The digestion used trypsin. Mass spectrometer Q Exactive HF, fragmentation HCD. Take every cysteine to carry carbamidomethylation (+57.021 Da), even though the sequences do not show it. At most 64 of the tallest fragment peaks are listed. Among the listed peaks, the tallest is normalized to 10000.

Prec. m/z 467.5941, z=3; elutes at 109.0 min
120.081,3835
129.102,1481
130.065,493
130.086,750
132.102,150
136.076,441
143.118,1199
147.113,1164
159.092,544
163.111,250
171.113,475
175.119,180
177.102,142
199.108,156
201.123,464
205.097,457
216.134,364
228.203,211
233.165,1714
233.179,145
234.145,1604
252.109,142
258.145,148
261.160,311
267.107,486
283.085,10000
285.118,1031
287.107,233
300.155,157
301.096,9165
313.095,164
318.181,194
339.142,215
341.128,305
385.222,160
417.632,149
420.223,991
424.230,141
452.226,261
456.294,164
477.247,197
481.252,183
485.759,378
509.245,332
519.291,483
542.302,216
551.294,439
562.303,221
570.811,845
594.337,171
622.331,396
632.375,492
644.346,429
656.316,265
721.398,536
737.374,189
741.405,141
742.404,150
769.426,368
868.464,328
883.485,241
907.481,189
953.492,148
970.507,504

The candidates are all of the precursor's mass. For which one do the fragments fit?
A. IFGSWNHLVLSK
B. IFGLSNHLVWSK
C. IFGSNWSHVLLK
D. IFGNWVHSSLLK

Candidate B: IFGLSNHLVWSK. Count of matched b and y ions: 7 for A, 14 for B, 6 for C and 6 for D.

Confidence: high
Fragment matches:
m/z 120.081: immonium F
m/z 129.102: y1-18
m/z 130.086: y1-17
m/z 147.113: y1
m/z 159.092: immonium W
m/z 216.134: y2-18
m/z 233.165: a2
m/z 234.145: y2
m/z 258.145: GLS internal
m/z 261.160: b2
m/z 318.181: b3
m/z 339.142: SNH internal
m/z 385.222: y6^2+
m/z 420.223: y3
m/z 452.226: LSNH internal
m/z 477.247: y8-17^2+
m/z 485.759: y8^2+
m/z 519.291: y4
m/z 542.302: y9^2+
m/z 562.303: y10-17^2+
m/z 570.811: y10^2+
m/z 632.375: y5
m/z 644.346: y11^2+
m/z 883.485: y7
m/z 953.492: y8-17
m/z 970.507: y8